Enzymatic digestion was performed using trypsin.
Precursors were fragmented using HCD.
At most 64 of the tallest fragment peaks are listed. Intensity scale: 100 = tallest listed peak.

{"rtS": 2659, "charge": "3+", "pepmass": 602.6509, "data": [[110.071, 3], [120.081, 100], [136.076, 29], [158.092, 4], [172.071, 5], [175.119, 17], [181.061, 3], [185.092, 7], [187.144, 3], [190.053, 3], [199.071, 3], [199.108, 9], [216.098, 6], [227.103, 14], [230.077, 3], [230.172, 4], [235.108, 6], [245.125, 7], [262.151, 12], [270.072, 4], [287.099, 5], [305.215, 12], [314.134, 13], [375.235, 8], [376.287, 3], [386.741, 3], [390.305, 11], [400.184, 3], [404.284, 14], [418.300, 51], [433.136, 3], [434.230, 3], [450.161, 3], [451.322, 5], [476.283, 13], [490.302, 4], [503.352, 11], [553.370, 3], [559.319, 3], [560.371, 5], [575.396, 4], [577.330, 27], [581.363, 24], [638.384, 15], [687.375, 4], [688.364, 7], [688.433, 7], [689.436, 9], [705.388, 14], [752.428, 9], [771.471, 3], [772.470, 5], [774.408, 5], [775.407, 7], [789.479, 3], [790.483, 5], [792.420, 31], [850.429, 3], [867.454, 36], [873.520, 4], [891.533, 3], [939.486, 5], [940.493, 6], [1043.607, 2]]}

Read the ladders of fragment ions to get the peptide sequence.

Precursor m/z 602.6509, charge 3+, neutral mass 1804.931 Da.

y-ion series, C-terminus onward, starting at 19.018 (water plus a proton):
y1 175.119: +156.101 = R
y2 262.151: +87.032 = S
y3 375.235: +113.084 = L/I
y4 476.283: +101.048 = T
y5 577.330: +101.047 = T
y6 705.388: +128.058 = Q
y7 792.420: +87.032 = S
y8 939.486: +147.066 = F
From the last y ion to the intact peptide (MH+): 866.45 = unidentified residues

b-ion series, N-terminus onward, starting at 1.007 (a proton):
b1 418.300: +417.293 = L/I with the terminal +304.21
b2 581.363: +163.063 = Y
b3 638.384: +57.021 = G
b4 752.428: +114.044 = N
b5 867.454: +115.026 = D

The matched peptide reads (tmtpro)-LYGNDFSQTTISR and has a calculated mass of 1804.928 Da. Telling L from I takes more than these masses.

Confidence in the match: 99%
Labelled peaks: 120.081 = imm. F; 136.076 = imm. Y; 158.092 = y1-17; 172.071 = int GN; 175.119 = y1; 216.098 = int SQ; 230.077 = int ND; 235.108 = int FS; 245.125 = y2-17; 262.151 = y2; 287.099 = int GND; 305.215 = intact tag; 375.235 = y3; 390.305 = a1; 418.300 = b1; 450.161 = int YGND; 476.283 = y4; 553.370 = a2; 559.319 = y5-18; 577.330 = y5; 581.363 = b2; 638.384 = b3; 687.375 = y6-18; 688.364 = y6-17; 705.388 = y6; 752.428 = b4; 774.408 = y7-18; 792.420 = y7; 850.429 = b5-17; 867.454 = b5; 939.486 = y8